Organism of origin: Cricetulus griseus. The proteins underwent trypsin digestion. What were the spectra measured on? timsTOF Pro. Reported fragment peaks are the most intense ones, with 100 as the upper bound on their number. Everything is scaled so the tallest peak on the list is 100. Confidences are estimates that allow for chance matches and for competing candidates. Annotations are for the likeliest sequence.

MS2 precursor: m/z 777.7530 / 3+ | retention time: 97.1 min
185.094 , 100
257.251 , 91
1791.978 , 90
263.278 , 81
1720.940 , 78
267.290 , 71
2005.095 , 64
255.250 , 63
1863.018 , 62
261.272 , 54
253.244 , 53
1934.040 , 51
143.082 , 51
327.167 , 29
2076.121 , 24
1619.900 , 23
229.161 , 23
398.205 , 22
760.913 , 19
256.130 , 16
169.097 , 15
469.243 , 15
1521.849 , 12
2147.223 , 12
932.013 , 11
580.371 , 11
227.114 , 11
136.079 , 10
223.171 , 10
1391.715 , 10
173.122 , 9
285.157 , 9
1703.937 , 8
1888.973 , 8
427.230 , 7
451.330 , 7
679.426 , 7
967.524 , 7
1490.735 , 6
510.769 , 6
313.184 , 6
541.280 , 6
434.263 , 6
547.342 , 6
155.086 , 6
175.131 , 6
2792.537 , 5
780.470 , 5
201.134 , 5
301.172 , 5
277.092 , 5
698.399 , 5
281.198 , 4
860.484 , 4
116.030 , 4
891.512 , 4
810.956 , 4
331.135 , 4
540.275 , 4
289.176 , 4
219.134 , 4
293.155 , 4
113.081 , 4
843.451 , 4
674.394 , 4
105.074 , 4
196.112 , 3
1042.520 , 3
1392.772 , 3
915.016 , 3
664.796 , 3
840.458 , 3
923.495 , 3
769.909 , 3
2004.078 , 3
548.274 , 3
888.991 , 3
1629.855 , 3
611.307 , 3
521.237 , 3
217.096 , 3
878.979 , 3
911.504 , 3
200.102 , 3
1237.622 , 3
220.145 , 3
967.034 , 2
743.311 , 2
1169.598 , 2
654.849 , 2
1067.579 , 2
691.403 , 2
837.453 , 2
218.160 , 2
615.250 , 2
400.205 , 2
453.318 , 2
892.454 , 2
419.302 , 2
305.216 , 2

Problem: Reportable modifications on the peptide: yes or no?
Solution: Yes. Modification(s): acetylation on the N-terminus and a TMTpro tag on K20.

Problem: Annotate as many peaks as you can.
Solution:
y2 580.371
y3 679.426
y4 780.470
y9 1392.772
y10(2+) 760.913
y11 1619.900
y12 1720.940
y13 1791.978
y14 1863.018
y14(2+) 932.013
y15 1934.040
y15(2+) 967.524
y16 2005.095
y17 2076.121
b2 185.094
b3 256.130
b4 327.167
b5 398.205
b6 469.243
b7 540.275
b8 611.307
y5-18 891.512
y12-17 1703.937
y14-17(2+) 923.495
int AA 143.082
int AAAA 285.157
intact tag 305.216

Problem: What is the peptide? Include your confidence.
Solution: (ac)-AAAAAAAATVQRPETETVEK(tmtpro)
Conf.: very strong, 99%

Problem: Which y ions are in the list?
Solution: y2, y3, y4, y9, y10, y11, y12, y13, y14, y15, y16 and y17.

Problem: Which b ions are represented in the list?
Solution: b2, b3, b4, b5, b6, b7 and b8.